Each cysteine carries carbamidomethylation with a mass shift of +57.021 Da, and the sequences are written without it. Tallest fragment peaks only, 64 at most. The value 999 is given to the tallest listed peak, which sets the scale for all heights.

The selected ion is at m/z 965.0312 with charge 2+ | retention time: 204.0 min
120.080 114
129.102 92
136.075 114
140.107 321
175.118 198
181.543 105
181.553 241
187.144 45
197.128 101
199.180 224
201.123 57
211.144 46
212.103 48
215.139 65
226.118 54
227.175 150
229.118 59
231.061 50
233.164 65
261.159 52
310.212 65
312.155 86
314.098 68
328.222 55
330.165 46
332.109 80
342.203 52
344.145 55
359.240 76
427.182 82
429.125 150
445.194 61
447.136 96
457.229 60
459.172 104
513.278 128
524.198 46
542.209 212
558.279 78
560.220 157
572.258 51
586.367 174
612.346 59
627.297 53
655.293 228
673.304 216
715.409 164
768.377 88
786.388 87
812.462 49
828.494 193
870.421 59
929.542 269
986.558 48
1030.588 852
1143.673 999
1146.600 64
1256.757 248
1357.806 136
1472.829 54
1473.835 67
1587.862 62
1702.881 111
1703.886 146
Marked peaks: 1143.673 is y9; 1030.588 is y8; 929.542 is y7; 1256.757 is y10; 655.293 is b6-H2O; 199.180 is a2; 673.304 is b6; 175.118 is y1; 828.494 is y6; 586.367 is y4; 715.409 is y5; 227.175 is b2; 1703.886 is y14 isotope; 1357.806 is y11; 1702.881 is y14; 459.172 is internal-LDDD; 197.128 is internal-TI-H2O; 447.136 is internal-DDDT; 768.377 is b7-H2O; 786.388 is b7; 312.155 is internal-DTI-H2O; 332.109 is internal-DDT; 359.240 is y2; 314.098 is internal-DDT-H2O; 1473.835 is y12 isotope; 310.212 is internal-TII-H2O; 215.139 is internal-TI; 1587.862 is y13; 445.194 is internal-DDTI; 457.229 is b4; 229.118 is internal-LD; 201.123 is internal-LD-CO; 328.222 is internal-TII; 344.145 is internal-LDD; 1472.829 is y12; 342.203 is b3; 572.258 is b5; 231.061 is internal-DD; 330.165 is internal-DTI; 187.144 is internal-TI-CO
Leading candidate: ILDDDTIITTLENLK[Propionyl]R (very likely)
PTMs: propionylation on K15; Chemical formula: C84H145N21O30; Monoisotopic mass: 1928.0466 Da; Intensity explained: 71%; Backbone bonds with an ion: 13 of 15; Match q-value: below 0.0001; Protein match: Cytoplasmic dynein 1 heavy chain 1 (DYNC1H1, Q14204); Position in protein: 3760-3775; Neutral mass: 1928.048 Da; Stretches of unproven order: N13-L14

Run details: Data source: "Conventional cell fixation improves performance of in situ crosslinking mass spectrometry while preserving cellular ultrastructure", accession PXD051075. The study covers Escherichia coli and Homo sapiens. Experimental condition: strain: A549; material: cells; treatment: 4% formaldehyde fixation; dose: 1 mM labeling reagent; time: 30 min labeling; medium: Ham's F-12K with 10% FBS. The proteins underwent trypsin digestion. Note that the data were acquired on Orbitrap Eclipse with HCD fragmentation.